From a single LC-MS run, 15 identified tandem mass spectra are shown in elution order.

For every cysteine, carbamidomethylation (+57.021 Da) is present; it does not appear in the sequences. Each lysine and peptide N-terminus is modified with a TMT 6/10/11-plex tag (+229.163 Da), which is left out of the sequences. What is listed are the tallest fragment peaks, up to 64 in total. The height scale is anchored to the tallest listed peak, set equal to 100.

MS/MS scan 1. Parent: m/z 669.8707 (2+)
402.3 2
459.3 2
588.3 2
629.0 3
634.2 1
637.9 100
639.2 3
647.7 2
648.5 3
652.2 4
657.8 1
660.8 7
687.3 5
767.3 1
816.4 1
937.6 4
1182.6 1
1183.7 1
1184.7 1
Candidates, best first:
1) TQLDEM(+15.99)K | probable
Bonds covered: 2 of 6 | Residues the ladder does not order: T1-D4, M6-K7
Fragment matches: y3 = 652.2, parent-H2O++ = 660.8, b4 = 687.3, b5 = 816.4

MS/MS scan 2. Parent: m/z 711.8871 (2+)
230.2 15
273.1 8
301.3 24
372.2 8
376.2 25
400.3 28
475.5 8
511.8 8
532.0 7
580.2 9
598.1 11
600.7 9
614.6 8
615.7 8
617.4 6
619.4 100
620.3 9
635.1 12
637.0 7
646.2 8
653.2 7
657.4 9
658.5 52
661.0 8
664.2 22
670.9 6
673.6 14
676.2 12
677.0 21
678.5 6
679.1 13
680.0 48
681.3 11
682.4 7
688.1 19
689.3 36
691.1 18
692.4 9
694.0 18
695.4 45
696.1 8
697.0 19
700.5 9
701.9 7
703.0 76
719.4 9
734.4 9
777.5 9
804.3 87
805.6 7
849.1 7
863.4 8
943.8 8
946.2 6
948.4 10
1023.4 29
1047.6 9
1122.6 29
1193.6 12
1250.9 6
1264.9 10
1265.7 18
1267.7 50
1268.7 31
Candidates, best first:
1) AVCEDGSVK | confident
Bonds covered: 7 of 8 | Residues the ladder does not order: G6-S7
Fragment matches: a1 = 273.1, b1 = 301.3, a2 = 372.2, y1 = 376.2, b2 = 400.3, y2 = 475.5, y4 = 619.4, y4 M+1 = 620.3, b4 = 689.3, parent-H2O++ = 703.0, y5 = 734.4, b5 = 804.3, y6 = 863.4, b7 = 948.4, y7 = 1023.4, b8 = 1047.6, y8 = 1122.6

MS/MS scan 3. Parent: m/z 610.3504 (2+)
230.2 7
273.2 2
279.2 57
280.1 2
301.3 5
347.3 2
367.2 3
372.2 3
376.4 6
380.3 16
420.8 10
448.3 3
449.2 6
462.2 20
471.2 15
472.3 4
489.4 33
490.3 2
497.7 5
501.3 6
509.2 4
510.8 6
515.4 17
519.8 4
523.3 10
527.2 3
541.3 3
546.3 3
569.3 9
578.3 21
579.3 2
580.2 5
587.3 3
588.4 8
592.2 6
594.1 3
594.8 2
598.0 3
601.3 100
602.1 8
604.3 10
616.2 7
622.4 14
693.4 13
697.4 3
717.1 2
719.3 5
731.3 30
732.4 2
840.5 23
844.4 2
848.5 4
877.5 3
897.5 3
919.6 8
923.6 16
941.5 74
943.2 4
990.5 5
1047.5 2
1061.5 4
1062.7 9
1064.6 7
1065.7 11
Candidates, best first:
1) AAEDDLK | confident
Bonds covered: 6 of 6 | Residues the ladder does not order: none
Fragment matches: a1 = 273.2, b1 = 301.3, b2 = 372.2, y1 = 376.4, y2-H2O = 471.2, y2 = 489.4, y2 M+1 = 490.3, b3 = 501.3, y3-NH3 = 587.3, parent-H2O++ = 601.3, y3 = 604.3, b4 = 616.2, b5 = 731.3, b5 M+1 = 732.4, b6 = 844.4, y5 = 848.5, y6 = 919.6

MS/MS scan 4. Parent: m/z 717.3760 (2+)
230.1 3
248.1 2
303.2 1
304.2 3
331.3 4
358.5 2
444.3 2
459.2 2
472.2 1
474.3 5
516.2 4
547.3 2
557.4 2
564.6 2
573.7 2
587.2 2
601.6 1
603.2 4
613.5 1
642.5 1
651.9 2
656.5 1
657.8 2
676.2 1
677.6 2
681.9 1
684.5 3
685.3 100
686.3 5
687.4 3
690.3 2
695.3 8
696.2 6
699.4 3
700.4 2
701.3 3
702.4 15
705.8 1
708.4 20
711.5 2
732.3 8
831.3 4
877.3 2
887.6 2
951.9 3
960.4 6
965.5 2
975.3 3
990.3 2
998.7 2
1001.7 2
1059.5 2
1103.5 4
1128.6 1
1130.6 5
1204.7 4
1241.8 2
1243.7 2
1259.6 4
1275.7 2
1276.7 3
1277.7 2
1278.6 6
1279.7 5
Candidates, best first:
1) TQGADEEVSLR | confident
Bonds covered: 8 of 10 | Residues the ladder does not order: A4-D5, S9-L10
Fragment matches: b1 = 331.3, y4 = 474.3, b3 = 516.2, y5 = 603.2, b5-NH3 = 685.3, b5-NH3 M+1 = 686.3, b5 = 702.4, parent-H2O++ = 708.4, y6 = 732.3, b6 = 831.3, b7 = 960.4, y9 = 975.3, b8 = 1059.5, y10 = 1103.5, b10 = 1259.6

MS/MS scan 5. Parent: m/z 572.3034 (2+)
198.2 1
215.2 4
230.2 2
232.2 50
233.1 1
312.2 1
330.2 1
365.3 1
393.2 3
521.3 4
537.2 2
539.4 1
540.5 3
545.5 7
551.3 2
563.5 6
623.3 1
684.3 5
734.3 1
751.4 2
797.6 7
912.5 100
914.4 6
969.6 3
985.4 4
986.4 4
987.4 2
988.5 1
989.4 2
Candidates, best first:
1) YQYLDGR | confident
Bonds covered: 6 of 6 | Residues the ladder does not order: none
Fragment matches: y2-NH3 = 215.2, y2 = 232.2, a1 = 365.3, b1 = 393.2, b2 = 521.3, parent-H2O++ = 563.5, b3 = 684.3, y6 = 751.4, b4 = 797.6, b5 = 912.5, b6 = 969.6

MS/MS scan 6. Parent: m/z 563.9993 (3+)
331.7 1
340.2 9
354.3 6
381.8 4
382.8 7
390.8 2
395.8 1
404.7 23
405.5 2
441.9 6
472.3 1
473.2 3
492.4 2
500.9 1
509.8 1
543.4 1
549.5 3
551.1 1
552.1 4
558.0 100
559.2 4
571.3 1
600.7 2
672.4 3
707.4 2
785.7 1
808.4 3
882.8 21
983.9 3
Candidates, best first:
1) ENPHTPLTVALLR | confident
Bonds covered: 4 of 12 | Residues the ladder does not order: E1-N2, P3-H4, P6-L7, T8-R13
Fragment matches: b4++ = 354.3, b5++ = 404.7, y8++ = 441.9, b2 = 473.2, y9++ = 492.4, parent-H2O+++ = 558.0, y6 = 672.4, b5 = 808.4, y8 = 882.8

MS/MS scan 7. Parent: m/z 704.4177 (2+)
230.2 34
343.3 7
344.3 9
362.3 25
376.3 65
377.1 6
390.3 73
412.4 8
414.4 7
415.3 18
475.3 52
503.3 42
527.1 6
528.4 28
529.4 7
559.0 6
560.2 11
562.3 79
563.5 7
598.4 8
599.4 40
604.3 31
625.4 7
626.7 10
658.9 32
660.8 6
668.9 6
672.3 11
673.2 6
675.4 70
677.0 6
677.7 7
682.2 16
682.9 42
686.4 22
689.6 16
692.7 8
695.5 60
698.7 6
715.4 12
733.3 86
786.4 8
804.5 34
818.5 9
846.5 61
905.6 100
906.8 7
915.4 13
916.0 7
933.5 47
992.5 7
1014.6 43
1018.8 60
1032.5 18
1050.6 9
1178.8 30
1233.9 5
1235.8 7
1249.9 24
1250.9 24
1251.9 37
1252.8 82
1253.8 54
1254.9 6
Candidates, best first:
1) CITELSVK | confident
Bonds covered: 7 of 7 | Residues the ladder does not order: none
Fragment matches: a1 = 362.3, y1 = 376.3, b1 = 390.3, y2 or a2 = 475.3, b2 = 503.3, y3 = 562.3, y3 M+1 = 563.5, b3 = 604.3, y4 = 675.4, parent-H2O++ = 695.5, b4-H2O = 715.4, b4 = 733.3, y5-H2O = 786.4, y5 = 804.5, a5 = 818.5, b5 = 846.5, y6 = 905.6, y6 M+1 = 906.8, b6 = 933.5, y7 = 1018.8, b7 = 1032.5

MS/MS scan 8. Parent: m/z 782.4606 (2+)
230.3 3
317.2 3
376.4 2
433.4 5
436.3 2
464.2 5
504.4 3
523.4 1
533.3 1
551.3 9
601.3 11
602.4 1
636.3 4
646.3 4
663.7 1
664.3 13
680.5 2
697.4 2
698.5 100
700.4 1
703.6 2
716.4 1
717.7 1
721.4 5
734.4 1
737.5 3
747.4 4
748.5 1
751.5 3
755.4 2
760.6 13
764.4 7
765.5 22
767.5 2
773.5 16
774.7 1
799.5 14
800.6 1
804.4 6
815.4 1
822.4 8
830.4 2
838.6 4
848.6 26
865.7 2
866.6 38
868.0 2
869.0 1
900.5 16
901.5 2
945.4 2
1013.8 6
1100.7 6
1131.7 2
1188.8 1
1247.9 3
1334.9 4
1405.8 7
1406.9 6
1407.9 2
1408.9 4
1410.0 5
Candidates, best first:
1) SFSLTTPPAGK | confident
Bonds covered: 10 of 10 | Residues the ladder does not order: none
Fragment matches: b1 = 317.2, y1 = 376.4, y2 = 433.4, a2 = 436.3, b2 = 464.2, y3 = 504.4, b3 = 551.3, y4 = 601.3, y4 M+1 = 602.4, a4 = 636.3, b4-H2O = 646.3, b4 = 664.3, y5 = 698.5, a5 = 737.5, b5-H2O = 747.4, b5-H2O M+1 = 748.5, b5 = 765.5, parent-H2O++ = 773.5, y6 = 799.5, y6 M+1 = 800.6, a6 = 838.6, b6-H2O = 848.6, b6 = 866.6, y7 = 900.5, y7 M+1 = 901.5, y8 = 1013.8, y9 = 1100.7, b9 = 1131.7, y10 = 1247.9

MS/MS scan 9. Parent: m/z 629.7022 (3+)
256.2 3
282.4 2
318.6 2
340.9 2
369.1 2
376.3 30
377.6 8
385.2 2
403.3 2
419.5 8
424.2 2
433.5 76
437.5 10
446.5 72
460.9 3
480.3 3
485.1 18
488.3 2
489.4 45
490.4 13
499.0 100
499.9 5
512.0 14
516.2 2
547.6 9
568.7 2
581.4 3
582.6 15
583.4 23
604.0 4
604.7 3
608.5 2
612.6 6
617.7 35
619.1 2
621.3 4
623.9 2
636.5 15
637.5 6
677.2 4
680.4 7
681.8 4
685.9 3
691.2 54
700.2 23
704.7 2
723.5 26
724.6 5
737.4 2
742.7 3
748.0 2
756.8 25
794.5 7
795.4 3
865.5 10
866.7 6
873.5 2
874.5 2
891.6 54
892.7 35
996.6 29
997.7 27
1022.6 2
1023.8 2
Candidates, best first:
1) LHTVGQMPASFIK | confident
Bonds covered: 11 of 12 | Residues the ladder does not order: L1-H2
Fragment matches: b4++ = 340.9, y1 = 376.3, b6++ = 433.5, y6-H2O++ = 437.5, y6++ = 446.5, b2 = 480.3, y2 = 489.4, y2 M+1 = 490.4, b7++ = 499.0, y7++ = 512.0, b8++ = 547.6, b3 = 581.4, b9++ = 582.6, b10-H2O++ = 617.7, y3 = 636.5, y3 M+1 = 637.5, b4 = 680.4, b11-H2O++ = 691.2, b11++ = 700.2, y4 = 723.5, y4 M+1 = 724.6, b5 = 737.4, b12++ = 756.8, y5 = 794.5, y5 M+1 = 795.4, b6 = 865.5, y6 = 891.6, y6 M+1 = 892.7, b7 = 996.6, y7 = 1022.6

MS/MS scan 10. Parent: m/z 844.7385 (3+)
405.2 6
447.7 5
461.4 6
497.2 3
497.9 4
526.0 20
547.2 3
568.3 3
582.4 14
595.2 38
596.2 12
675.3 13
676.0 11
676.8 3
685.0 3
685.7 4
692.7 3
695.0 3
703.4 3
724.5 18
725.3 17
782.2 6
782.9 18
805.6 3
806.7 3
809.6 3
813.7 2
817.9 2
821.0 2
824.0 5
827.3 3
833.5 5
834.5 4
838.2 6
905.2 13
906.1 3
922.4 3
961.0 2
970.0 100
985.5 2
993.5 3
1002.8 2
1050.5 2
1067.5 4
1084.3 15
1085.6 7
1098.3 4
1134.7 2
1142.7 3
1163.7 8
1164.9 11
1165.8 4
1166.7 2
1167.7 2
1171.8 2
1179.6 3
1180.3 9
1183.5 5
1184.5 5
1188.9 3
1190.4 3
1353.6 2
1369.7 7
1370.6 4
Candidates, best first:
1) HAAENGLAGIWVDMNEPCYR | confident
Bonds covered: 12 of 19 | Residues the ladder does not order: H1-G6, P17-Y19
Fragment matches: b9++ = 526.0, b10++ = 582.4, y4 = 595.2, y4 M+1 = 596.2, b11++ = 675.3, y5 or a5 = 724.5, b13++ = 782.9, b6 = 809.6, y6 = 838.2, b15++ = 905.2, b7 = 922.4, b16++ = 970.0, b8 = 993.5, b9 = 1050.5, y8 = 1084.3, b10 = 1163.7, b19++ = 1179.6, y9 = 1183.5, y9 M+1 = 1184.5, y10 = 1369.7, y10 M+1 = 1370.6

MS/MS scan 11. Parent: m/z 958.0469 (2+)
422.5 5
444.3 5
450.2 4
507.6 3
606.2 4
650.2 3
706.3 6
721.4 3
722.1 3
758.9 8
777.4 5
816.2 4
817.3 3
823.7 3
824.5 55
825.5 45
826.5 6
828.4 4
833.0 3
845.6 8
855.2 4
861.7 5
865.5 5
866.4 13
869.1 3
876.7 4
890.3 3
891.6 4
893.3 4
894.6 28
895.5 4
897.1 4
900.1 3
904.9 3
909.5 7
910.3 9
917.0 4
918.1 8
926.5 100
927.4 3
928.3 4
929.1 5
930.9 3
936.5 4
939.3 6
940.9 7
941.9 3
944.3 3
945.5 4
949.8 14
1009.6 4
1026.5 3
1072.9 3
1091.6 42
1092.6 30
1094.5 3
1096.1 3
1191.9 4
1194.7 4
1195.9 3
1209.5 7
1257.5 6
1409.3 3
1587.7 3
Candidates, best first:
1) GYGLTGPTDPQLVVLR | probable
Bonds covered: 3 of 15 | Residues the ladder does not order: G1-Y2, G3-T5, G6-D9, P10-R16
Fragment matches: b2 = 450.2, b5 = 721.4, y7 = 824.5, b9 = 1091.6, b9 M+1 = 1092.6, y11 = 1194.7

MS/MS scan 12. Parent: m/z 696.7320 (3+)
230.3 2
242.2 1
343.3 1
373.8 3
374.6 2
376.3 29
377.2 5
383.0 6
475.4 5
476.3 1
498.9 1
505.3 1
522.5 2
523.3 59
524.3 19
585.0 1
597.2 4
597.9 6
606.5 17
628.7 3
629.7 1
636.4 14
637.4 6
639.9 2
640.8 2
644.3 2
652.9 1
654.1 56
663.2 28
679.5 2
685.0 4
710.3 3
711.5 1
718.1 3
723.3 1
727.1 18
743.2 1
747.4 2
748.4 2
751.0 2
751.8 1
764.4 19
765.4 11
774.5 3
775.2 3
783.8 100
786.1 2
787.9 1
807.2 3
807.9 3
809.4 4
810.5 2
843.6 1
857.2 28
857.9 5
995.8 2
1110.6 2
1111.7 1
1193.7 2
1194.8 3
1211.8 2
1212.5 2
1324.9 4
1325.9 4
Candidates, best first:
1) LYGFVGEDTIQLFK | confident
Bonds covered: 7 of 13 | Residues the ladder does not order: L1-F4, G6-T9
Fragment matches: y1 = 376.3, y1 M+1 = 377.2, y2 = 523.3, y2 M+1 = 524.3, b9-H2O++ = 597.2, b9++ = 606.5, y3 = 636.4, y3 M+1 = 637.4, y9++ = 640.8, b10-H2O++ = 654.1, b10++ = 663.2, b4 = 710.3, b4 M+1 = 711.5, b11++ = 727.1, y4-NH3 = 747.4, y4 = 764.4, y4 M+1 = 765.4, b12-H2O++ = 774.5, b12++ = 783.8, b5 = 809.4, b5 M+1 = 810.5, b13++ = 857.2

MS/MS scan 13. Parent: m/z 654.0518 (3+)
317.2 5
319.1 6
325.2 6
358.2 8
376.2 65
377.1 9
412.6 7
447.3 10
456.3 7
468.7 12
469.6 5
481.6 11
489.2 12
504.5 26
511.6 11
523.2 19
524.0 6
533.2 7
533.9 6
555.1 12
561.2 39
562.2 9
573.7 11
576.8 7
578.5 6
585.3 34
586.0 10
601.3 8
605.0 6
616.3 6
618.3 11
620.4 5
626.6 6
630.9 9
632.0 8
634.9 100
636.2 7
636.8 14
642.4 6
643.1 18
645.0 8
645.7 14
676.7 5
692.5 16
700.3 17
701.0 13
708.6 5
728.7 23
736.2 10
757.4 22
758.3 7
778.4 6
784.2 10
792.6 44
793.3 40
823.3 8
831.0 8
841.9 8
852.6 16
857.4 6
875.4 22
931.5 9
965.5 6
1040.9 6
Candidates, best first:
1) LLDPALLGM(+15.99)VMGGAK | confident
Bonds covered: 9 of 14 | Residues the ladder does not order: L1-L2, D3-L6, G8-M9
Fragment matches: y1-H2O = 358.2, y1 = 376.2, y1 M+1 = 377.1, y2 = 447.3, b2 = 456.3, y3 = 504.5, y9++ = 555.1, y4 = 561.2, y4 M+1 = 562.2, b9++ = 585.3, b10++ = 634.9, y5 = 692.5, b13++ = 757.4, b14-H2O++ = 784.2, b14++ = 793.3, b6 = 852.6, b7 = 965.5

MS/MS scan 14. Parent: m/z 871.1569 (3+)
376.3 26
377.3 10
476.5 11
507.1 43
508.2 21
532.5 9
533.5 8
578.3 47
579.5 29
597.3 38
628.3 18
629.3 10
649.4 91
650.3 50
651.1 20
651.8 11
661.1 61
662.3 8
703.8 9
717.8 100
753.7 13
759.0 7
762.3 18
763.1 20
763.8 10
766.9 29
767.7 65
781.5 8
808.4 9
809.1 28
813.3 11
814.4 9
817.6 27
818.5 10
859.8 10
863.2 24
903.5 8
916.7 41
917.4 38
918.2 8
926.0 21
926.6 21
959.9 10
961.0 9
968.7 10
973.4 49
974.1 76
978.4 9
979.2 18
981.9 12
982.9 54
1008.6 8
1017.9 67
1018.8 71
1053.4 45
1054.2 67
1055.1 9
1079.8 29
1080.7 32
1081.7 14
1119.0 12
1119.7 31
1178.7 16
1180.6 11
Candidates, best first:
1) AVLDGQHLEQLVTDTIAAMK | confident
Bonds covered: 11 of 19 | Residues the ladder does not order: A1-D4, G5-Q6, H7-L8, E9-Q10, D14-I16
Fragment matches: y1 = 376.3, y2 = 507.1, b8++ = 532.5, y3 = 578.3, b4 = 628.3, y4 = 649.4, y4 M+1 = 650.3, b10++ = 661.1, b11++ = 717.8, b12++ = 766.9, b6 = 813.3, b13++ = 817.6, b15-H2O++ = 916.7, y7 = 978.4, b17-H2O++ = 1008.6, b17++ = 1017.9, b18++ = 1053.4, b19++ = 1119.0, y9 = 1178.7

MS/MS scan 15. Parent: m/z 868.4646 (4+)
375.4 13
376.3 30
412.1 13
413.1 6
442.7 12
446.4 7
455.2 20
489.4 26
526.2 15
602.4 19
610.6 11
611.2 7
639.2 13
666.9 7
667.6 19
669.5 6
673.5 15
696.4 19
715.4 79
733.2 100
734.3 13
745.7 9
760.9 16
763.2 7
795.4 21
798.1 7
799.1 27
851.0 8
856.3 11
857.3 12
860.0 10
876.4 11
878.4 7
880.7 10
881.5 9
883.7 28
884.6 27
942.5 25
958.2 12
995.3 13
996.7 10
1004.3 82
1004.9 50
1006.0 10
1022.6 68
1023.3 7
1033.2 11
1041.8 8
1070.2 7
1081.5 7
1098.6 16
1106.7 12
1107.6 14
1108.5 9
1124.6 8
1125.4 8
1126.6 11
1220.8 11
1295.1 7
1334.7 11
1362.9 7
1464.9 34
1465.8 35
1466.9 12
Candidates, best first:
1) LICFIDDLNMPQADPEETQQPIALLK | probable
Bonds covered: 10 of 25 | Residues the ladder does not order: L1-I5, N9-M10, P11-A13, D14-Q20, P21-I22
Fragment matches: y1 = 376.3, y2 = 489.4, y3 = 602.4, b8++ = 610.6, y4 = 673.5, b10++ = 733.2, y13++ = 856.3, b5 = 876.4, y6 = 883.7, y16++ = 1004.3, b7 = 1106.7, y18++ = 1126.6, b10 = 1464.9, b10 M+1 = 1465.8

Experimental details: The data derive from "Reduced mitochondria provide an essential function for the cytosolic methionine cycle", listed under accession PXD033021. Sample species: Paratrimastix pyriformis. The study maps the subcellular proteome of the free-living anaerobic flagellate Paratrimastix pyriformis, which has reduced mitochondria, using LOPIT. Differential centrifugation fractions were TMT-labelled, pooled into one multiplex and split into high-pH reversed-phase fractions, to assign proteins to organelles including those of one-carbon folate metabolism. The sample: material: cells; tmt channels: differential centrifugation subcellular fractions (LOPIT). Digestion: trypsin. Peptides were fragmented with CID and the spectra were recorded on Orbitrap Fusion. Expect fragment mass errors of up to 0.5 m/z.